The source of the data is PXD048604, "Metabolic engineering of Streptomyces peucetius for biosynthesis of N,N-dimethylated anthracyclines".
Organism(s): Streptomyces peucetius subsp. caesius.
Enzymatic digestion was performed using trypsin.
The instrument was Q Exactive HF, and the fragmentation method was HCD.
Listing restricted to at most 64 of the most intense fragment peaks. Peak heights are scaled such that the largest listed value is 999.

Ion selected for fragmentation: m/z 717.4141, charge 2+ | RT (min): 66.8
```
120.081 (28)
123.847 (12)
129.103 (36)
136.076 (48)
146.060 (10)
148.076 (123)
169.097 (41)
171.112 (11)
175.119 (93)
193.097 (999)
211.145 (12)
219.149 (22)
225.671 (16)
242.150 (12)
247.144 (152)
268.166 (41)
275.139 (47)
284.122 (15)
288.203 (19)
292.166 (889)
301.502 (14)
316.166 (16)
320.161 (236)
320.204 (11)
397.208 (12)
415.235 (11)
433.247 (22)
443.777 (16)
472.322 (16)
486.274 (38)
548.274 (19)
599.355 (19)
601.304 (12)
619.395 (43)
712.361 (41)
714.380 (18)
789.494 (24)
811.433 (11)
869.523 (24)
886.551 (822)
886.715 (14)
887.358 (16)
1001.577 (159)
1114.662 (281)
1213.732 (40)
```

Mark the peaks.
y(1) +R = 175.12; y(2) +L = 288.20; y(4) +AI = 472.32; y(5) +F = 619.40; y(7) +AV = 789.49; y(8) +P = 886.55; y(8)++ = 443.78; y(9) +D = 1001.58; y(10) +L = 1114.66; y(11) +V = 1213.73; b(2) +[+57.0215]-YV = 320.16; b(3) +L = 433.25; b(4) +D = 548.27; y(8)-NH3 = 869.52; b(3)-H2O = 415.24; a(1) = 193.10; a(2) = 292.17; int. PA = 169.10; int. AV = 171.11; int. VF-CO = 219.15; int. VF = 247.14; int. PAV = 268.17; int. DPA = 284.12; int. LDPA = 397.21; int. PAVFA = 486.27; int. PAVFAI = 599.36; immonium F = 120.08; immonium Y = 136.08

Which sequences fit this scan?
[+57.0215]-YVLDPAVFAILR
Estimated confidence: 85%

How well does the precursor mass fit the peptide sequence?
That is an error of +4.0 ppm, since the calculated m/z is 717.4112.

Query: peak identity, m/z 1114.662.
You are looking at y(10) at m/z 1114.662, which corresponds to the last 10 residues (LDPAVFAILR), charge 1+.